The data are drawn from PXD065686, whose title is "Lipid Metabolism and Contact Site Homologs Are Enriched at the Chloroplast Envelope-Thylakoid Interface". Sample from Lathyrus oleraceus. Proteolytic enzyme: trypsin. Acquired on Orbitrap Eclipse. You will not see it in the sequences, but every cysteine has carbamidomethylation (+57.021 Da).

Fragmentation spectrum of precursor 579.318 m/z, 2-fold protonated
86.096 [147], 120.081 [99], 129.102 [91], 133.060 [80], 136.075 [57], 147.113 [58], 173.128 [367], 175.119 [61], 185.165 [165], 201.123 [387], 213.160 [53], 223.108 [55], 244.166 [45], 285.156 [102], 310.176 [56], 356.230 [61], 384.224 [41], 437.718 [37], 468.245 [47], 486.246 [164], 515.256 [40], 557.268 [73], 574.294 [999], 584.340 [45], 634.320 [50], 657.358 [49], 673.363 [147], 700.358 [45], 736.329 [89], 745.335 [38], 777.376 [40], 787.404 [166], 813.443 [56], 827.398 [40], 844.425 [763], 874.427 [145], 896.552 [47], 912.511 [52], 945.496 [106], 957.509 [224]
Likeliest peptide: SLIGNVPSNTR
Certainty: 99%
Other possibilities: none found
Modifications: none
Calculated mass: 1156.6200 Da
Intensity explained: 67%
Backbone bonds with an ion: 6 of 10
Source protein: Band 7 domain-containing protein (KIW84_052216, A0A9D5AEM3)
Residues: 346-356
Neutral mass: 1156.621 Da
Stretches of unproven order: S1-L2, P7-T10
Peaks accounted for:
86.096 imm. L/I
173.128 a2
175.119 y1
201.123 b2
285.156 int IGN
384.224 int IGNV
468.245 b5-17
557.268 y5-17
574.294 y5
584.340 b6
673.363 y6
787.404 y7
827.398 y8-17
844.425 y8
957.509 y9